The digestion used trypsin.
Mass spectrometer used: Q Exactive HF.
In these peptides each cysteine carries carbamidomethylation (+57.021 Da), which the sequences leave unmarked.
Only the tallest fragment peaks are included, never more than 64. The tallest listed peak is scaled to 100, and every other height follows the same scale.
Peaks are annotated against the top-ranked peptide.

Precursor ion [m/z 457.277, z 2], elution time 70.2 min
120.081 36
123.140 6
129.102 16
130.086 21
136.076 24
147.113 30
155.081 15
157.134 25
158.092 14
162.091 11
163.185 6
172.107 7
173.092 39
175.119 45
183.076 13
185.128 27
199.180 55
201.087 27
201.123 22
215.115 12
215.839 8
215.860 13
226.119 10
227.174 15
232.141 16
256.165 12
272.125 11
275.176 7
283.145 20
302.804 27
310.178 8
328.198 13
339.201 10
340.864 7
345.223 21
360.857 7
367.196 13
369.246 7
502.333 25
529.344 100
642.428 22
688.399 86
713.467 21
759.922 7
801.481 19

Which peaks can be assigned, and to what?
175.119,y1
232.141,y2
345.223,y3
529.344,y5
642.428,y6
713.467,y7
201.087,b2
272.125,b3
158.092,y1-NH3
215.115,y2-NH3
328.198,y3-NH3
183.076,b2-H2O
367.196,b4-H2O
173.092,a2
256.165,AAL internal

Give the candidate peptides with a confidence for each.
EAALALLGR
Match probability: 99%

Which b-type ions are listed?
b2 and b3.